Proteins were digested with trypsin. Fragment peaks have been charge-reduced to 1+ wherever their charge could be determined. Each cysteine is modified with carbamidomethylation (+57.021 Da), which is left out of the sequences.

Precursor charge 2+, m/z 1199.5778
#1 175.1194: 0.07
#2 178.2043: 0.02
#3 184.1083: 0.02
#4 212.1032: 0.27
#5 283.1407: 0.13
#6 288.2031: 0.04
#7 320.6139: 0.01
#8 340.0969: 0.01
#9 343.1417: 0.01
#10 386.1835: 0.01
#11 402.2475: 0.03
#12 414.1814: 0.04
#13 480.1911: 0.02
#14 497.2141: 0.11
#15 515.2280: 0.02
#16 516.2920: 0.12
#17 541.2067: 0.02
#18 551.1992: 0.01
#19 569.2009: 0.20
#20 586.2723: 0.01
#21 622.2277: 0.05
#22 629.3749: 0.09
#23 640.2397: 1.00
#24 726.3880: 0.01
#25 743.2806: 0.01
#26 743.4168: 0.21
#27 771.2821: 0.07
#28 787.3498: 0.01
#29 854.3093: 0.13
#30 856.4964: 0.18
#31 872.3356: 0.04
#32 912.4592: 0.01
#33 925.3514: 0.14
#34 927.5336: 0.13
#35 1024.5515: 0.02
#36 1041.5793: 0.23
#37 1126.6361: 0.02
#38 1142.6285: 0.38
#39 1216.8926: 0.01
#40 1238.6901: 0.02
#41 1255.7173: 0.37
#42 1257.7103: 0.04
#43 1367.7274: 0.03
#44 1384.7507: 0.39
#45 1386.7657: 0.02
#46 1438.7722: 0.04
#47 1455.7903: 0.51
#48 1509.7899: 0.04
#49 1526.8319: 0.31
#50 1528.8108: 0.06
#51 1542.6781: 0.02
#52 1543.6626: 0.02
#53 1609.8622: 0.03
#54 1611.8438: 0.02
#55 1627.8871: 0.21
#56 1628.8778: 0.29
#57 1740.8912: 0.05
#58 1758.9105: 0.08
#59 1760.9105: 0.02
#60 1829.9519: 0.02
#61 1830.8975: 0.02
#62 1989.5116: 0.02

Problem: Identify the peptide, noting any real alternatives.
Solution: [-17.0265]-QDMPNAMTAAELTNALNLNNLR
Chance of being right: 99%

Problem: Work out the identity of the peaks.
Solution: {"y1+": 175.1194, "int(PN-CO)": 184.1083, "int(PN)": 212.1032, "int(PNA)": 283.1407, "y2+": 288.2031, "b3-H2O+": 340.0969, "int(MPN)": 343.1417, "y3+": 402.2475, "int(MPNA)": 414.1814, "int(PNAMT)": 515.2280, "y4+": 516.2920, "a5+": 541.2067, "b5-H2O+": 551.1992, "b5+": 569.2009, "b6-H2O+": 622.2277, "y5+": 629.3749, "b6+": 640.2397, "y6-NH3+": 726.3880, "a7+": 743.2806, "y6+": 743.4168, "b7+": 771.2821, "b8-H2O+": 854.3093, "y7+": 856.4964, "b8+": 872.3356, "b9-H2O+": 925.3514, "y8+": 927.5336, "y9-NH3+": 1024.5515, "y9+": 1041.5793, "y10+": 1142.6285, "y11-NH3+": 1238.6901, "y11+": 1255.7173, "y12-NH3+": 1367.7274, "y12+": 1384.7507, "y13-NH3+": 1438.7722, "y13+": 1455.7903, "y14-NH3+": 1509.7899, "y14+": 1526.8319, "b15+": 1542.6781, "y15-H2O+": 1609.8622, "y15+": 1627.8871, "y15+ M+1": 1628.8778, "y16-H2O+": 1740.8912, "y16+": 1758.9105, "y17+": 1829.9519}

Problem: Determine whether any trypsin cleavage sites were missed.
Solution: It has none.